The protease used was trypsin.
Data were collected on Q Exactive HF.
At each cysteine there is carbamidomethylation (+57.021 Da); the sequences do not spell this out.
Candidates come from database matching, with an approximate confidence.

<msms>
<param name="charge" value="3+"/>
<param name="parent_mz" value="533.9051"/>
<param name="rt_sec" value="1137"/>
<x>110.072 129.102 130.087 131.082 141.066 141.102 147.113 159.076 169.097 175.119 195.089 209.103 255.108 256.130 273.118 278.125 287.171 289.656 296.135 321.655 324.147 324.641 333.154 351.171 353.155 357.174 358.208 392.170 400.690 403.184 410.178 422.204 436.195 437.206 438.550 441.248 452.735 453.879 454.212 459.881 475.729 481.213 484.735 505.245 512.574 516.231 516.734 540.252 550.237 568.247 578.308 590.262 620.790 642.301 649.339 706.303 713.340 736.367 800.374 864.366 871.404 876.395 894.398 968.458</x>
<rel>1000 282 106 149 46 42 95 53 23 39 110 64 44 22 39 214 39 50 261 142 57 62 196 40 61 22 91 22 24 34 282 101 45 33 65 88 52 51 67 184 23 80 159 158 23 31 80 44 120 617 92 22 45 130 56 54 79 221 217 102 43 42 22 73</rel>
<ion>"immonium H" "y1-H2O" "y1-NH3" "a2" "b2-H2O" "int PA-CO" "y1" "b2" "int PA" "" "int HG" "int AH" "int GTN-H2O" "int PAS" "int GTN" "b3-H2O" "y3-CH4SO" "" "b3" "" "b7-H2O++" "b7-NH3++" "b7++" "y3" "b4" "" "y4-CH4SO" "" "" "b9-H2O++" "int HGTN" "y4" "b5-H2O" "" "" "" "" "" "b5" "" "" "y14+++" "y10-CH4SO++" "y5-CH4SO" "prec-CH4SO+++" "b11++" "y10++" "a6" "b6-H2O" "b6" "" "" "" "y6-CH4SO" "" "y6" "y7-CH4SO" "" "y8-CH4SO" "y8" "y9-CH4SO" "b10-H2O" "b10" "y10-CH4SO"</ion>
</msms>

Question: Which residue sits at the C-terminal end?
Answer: The residue is lysine (K).

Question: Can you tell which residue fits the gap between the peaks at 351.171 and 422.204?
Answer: Observed difference: 71.033. Matching residue: alanine (A). Residue mass: 71.037.

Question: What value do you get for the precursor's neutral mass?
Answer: It is 1598.693 Da, since (m/z − 1.00728) × 3 gives that value.

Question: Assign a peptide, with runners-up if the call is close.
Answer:
- SAHGTNPASAHM[Oxidation]AGM[Oxidation]K [confident]